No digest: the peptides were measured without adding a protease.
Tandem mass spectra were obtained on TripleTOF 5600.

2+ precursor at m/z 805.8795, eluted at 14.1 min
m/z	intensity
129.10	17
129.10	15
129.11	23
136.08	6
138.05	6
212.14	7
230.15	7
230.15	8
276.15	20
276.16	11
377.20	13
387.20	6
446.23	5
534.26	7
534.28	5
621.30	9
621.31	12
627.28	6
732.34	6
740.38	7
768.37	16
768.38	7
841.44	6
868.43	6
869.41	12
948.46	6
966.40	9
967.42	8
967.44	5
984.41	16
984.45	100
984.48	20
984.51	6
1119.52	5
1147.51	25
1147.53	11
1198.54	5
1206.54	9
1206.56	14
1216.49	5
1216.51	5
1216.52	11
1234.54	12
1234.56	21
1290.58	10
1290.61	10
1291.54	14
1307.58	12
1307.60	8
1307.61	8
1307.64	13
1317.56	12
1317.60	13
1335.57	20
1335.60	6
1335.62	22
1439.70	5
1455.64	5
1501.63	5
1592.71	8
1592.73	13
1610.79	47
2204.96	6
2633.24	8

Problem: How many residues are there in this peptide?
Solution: 13 amino acid residues.

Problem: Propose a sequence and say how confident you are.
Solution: RTEFSFTDYSTKE (prob. 0.99)

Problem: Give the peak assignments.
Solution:
* 136.08 = Y immonium
* 212.14 = TK-H2O internal
* 230.15 = TK internal
* 230.15 = a2
* 276.15 = y2
* 377.20 = y3
* 387.20 = b3
* 446.23 = y4-H2O
* 534.26 = b4
* 621.30 = b5
* 627.28 = y5
* 732.34 = b12²⁺
* 740.38 = a6
* 768.37 = b6
* 869.41 = b7
* 967.42 = b8-NH3
* 984.45 = b8
* 1119.52 = a9
* 1147.51 = b9
* 1206.54 = y10-H2O
* 1216.52 = b10-H2O
* 1234.54 = b10
* 1307.60 = a11
* 1317.56 = b11-H2O
* 1335.57 = y11-H2O
* 1335.60 = b11

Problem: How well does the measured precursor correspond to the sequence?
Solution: m/z (calc) = 805.8703; error = +11.4 ppm.